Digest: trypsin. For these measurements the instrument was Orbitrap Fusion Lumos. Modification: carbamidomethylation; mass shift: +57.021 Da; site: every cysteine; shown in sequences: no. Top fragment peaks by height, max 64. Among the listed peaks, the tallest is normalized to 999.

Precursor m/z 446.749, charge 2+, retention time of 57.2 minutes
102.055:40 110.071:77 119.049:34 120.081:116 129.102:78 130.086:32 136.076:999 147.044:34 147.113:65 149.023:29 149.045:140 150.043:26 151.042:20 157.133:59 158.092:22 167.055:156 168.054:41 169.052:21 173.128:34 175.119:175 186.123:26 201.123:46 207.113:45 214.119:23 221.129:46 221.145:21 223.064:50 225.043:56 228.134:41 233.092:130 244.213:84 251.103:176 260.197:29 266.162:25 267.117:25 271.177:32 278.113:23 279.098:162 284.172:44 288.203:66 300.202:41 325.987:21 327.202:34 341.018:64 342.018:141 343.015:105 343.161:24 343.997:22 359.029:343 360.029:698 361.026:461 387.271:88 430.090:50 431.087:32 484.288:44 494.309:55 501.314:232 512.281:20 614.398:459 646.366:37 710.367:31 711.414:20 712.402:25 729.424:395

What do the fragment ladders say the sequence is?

The uncharged mass of the precursor at m/z 446.749 (2+) is 891.483 Da.

The y ladder begins at 19.018 (water plus a proton) and is read from the C-terminus:
y1 175.119: +156.101 = R
y2 288.203: +113.084 = L/I
y3 387.271: +99.068 = V
y4 501.314: +114.043 = N
y5 614.398: +113.084 = L/I
y6 729.424: +115.026 = D
From the end of the y ladder to the whole peptide (MH+): 163.07 = Y

Result: YDLNVLR, 891.481 Da (calculated). These steps cannot tell L from I.

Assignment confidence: 99%
Annotated peaks:
  175.12 y1
  288.20 y2
  387.27 y3
  501.31 y4
  614.40 y5
  729.42 y6
  279.10 b2
  158.09 y1-NH3
  271.18 y2-NH3
  484.29 y4-NH3
  711.41 y6-H2O
  712.40 y6-NH3
  251.10 a2
  186.12 internal-NV-CO
  214.12 internal-NV
  228.13 internal-LN
  327.20 internal-LNV
  343.16 internal-DLN
  136.08 Imm-Y